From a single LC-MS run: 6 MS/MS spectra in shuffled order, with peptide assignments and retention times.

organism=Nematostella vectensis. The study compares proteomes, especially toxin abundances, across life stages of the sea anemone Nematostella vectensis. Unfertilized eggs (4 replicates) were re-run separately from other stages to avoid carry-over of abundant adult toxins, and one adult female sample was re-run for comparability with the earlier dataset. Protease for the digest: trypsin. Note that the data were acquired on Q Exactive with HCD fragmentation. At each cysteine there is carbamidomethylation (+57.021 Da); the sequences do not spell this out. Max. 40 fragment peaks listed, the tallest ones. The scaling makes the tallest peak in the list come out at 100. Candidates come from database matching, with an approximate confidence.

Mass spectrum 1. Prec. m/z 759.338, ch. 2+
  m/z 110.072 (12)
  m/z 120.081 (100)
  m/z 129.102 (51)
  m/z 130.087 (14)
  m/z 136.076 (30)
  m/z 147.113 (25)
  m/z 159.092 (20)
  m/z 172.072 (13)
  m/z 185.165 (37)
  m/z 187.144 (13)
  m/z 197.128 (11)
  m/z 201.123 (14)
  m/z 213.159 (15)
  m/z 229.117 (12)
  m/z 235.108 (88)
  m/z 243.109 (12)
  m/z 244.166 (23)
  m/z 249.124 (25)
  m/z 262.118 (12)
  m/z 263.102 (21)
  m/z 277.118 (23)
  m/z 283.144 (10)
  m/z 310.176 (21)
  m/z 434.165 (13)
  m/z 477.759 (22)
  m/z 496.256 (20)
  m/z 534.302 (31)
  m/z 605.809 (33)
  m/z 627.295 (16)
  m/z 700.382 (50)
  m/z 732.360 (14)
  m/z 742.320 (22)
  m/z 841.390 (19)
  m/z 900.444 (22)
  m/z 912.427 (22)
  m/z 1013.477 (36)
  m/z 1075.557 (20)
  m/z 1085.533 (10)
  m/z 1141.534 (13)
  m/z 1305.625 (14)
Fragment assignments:
120.081,immonium F
129.102,y1-H2O+
130.087,y1-NH3+
136.076,immonium Y
147.113,y1+
159.092,immonium W
172.072,NG internal
235.108,a2+
243.109,NGA internal
262.118,FN internal
263.102,b2+
310.176,y2+
434.165,b4+
496.256,y3+
627.295,y4+
742.320,y5+
841.390,y6+
912.427,y7+
1013.477,y8+
1141.534,y10+
Call: DFNGATAVDMWYK (0.99)
tR = 107.9 min

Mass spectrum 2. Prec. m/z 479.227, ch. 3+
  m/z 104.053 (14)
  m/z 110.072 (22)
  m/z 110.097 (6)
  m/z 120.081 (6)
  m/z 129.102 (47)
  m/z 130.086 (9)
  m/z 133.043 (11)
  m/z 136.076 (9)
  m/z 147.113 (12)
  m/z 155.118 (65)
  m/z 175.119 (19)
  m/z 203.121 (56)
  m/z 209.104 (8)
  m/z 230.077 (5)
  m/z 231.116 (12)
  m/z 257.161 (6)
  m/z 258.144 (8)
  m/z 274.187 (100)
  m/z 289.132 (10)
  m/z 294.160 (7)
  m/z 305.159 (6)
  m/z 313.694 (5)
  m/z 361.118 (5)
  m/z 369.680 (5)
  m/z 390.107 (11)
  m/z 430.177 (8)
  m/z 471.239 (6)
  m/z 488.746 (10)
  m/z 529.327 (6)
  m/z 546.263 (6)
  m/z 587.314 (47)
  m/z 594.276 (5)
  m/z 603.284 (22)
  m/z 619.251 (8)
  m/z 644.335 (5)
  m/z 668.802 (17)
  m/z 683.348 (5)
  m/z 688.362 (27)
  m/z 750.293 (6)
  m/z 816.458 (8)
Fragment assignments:
104.053,immonium M
133.043,immonium C(cam)
175.119,y1+
203.121,a2+
230.077,ND internal
231.116,b2+
257.161,y2-NH3+
274.187,y2+
289.132,CK internal
294.160,y5++
361.118,MND internal
390.107,NDC internal
488.746,y8++
546.263,y9++
587.314,y5+
594.276,y10-H2O++
603.284,y10++
668.802,y11++
688.362,y6+
816.458,y7+
Call: VMNDCKTPTDVR (0.99)
tR = 47.4 min

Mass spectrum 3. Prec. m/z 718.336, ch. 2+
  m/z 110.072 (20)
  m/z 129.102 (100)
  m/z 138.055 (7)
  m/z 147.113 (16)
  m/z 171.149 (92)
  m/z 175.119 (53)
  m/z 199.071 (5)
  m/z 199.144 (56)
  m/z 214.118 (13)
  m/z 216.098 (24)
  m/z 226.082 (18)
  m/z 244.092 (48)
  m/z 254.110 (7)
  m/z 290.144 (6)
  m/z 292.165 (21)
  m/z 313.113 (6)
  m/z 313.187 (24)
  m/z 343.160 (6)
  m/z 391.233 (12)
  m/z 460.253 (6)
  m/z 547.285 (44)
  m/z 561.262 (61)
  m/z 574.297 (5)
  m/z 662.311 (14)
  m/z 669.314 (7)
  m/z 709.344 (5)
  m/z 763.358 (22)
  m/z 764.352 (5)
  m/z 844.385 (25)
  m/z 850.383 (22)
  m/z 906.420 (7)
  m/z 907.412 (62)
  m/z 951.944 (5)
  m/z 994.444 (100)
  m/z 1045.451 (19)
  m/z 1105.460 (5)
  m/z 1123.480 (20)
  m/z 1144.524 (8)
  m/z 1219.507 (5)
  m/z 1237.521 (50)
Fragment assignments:
171.149,a2+
175.119,y1+
199.144,b2+
214.118,VN internal
216.098,NE-CO internal
226.082,NE-H2O internal
244.092,NE internal
290.144,y2+
313.187,b3+
343.160,VNE internal
460.253,y4+
547.285,y5+
662.311,y6+
763.358,y7+
850.383,y8+
907.412,y9+
994.444,y10+
1123.480,y11+
1237.521,y12+
Call: VVNESGSTDSGLDR (0.99)
tR = 49.0 min

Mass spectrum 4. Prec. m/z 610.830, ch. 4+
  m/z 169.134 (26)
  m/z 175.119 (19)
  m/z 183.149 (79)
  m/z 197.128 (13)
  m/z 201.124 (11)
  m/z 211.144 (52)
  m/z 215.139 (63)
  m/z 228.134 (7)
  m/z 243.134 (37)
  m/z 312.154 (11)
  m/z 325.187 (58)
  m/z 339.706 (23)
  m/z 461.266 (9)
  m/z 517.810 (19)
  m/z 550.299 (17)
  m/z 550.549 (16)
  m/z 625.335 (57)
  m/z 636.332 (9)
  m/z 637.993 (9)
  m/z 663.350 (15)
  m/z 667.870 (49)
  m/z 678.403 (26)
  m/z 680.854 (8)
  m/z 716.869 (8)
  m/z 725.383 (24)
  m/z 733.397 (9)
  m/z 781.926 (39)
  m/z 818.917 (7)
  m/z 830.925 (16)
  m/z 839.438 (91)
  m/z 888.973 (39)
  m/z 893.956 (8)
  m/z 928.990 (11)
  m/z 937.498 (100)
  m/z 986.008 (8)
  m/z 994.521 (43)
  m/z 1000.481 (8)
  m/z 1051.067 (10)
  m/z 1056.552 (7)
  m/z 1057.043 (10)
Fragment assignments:
169.134,PV-CO internal
175.119,y1+
183.149,PL-CO internal
197.128,PV internal
211.144,PL internal
215.139,a2+
228.134,LN internal
243.134,b2+
312.154,PVD internal
325.187,PLN internal
339.706,y5++
461.266,y7++
517.810,y8++
550.299,y18++++
550.549,y18++++ isotope
625.335,y15+++
636.332,PLNPVD internal
663.350,y16+++
667.870,y10++
678.403,y5+
716.869,y11-NH3++
725.383,y11++
733.397,y18+++
781.926,y12++
830.925,y13-NH3++
839.438,y13++
888.973,y14++
928.990,y15-NH3++
937.498,y15++
986.008,y16-NH3++
994.521,y16++
1051.067,y17++
Call: LEPLNPVDLDNWIKDYALRR (0.99)
tR = 125.4 min

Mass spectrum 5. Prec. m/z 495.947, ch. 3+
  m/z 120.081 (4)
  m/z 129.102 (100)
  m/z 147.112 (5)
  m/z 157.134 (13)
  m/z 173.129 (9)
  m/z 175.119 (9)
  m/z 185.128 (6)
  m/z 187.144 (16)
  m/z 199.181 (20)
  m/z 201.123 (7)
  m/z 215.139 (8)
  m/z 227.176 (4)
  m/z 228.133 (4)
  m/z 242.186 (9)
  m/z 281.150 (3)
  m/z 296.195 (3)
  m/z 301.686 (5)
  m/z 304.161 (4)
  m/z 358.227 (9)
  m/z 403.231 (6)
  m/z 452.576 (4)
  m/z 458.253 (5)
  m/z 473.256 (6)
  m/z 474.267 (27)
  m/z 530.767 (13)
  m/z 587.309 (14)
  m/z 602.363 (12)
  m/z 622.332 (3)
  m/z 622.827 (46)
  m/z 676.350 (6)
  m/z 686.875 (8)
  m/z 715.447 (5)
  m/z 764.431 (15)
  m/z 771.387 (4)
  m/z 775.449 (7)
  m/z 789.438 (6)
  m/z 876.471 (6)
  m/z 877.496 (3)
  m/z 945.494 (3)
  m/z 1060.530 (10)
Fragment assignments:
157.134,AL-CO internal
175.119,y1+
185.128,AL internal
242.186,b2+
296.195,b3-NH3+
301.686,y5++
304.161,y2+
358.227,y6++
403.231,y3+
458.253,y12+++
473.256,y8++
474.267,y4+
530.767,y9++
587.309,y10++
602.363,y5+
622.827,y11++
686.875,y12++
715.447,y6+
771.387,b7+
945.494,y8+
1060.530,y9+
Call: LKALDDDLKAVER (0.99)
tR = 63.7 min

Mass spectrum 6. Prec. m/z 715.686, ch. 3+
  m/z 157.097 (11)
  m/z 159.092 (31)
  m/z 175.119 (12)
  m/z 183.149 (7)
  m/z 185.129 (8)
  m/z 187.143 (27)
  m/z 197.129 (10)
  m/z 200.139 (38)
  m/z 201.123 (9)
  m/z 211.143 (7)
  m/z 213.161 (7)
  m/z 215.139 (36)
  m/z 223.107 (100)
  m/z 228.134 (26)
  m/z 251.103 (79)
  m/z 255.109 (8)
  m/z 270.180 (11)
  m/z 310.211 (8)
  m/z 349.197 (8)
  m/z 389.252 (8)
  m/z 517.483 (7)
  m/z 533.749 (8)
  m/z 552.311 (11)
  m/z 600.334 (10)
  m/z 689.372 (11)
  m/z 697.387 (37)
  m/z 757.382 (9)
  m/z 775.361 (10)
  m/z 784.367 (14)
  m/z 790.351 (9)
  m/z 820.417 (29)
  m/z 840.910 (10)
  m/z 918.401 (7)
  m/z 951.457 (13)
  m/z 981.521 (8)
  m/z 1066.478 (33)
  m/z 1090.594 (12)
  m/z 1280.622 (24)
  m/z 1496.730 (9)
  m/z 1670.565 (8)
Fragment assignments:
175.119,y1+
185.129,LA internal
187.143,LT-CO internal
197.129,LT-H2O internal
215.139,LT internal
223.107,a2+
251.103,b2+
389.252,y3+
533.749,y8++
552.311,y4+
689.372,y5+
775.361,y13-H2O++
784.367,y13++
820.417,y6+
840.910,y14++
951.457,y7+
1066.478,y8+
1280.622,y10+
Call: SYLTLASETLDMMHYLTR (0.99)
tR = 142.9 min